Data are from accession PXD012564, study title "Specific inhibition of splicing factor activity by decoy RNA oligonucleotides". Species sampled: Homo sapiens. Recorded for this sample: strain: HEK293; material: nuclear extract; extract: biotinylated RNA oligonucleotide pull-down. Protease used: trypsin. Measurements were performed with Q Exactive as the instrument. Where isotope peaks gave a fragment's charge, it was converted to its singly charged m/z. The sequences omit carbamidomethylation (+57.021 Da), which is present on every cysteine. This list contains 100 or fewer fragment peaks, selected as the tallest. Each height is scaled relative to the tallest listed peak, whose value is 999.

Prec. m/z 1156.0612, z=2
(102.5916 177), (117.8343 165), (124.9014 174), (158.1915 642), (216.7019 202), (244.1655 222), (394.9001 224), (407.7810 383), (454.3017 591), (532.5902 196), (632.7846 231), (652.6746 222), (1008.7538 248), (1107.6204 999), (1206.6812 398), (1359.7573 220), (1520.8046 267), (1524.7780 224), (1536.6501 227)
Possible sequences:
- ECICEVEGQVPCPSLVPLPK - very likely, 90%
Mods: only the fixed ones; Elemental formula: C99H163N25O32S3; Explained intensity: 41%; Bond coverage: 5 of 19; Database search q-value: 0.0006; Observed mass: 2310.108 Da; Order not fixed by the main ion series: E1-V6, E7-Q9, P11-V16, P17-L18, P19-K20
Fragment assignments: y2 244.1655 | y4 454.3017 | y10 1107.6204 | y11 1206.6812 | y14 1520.8046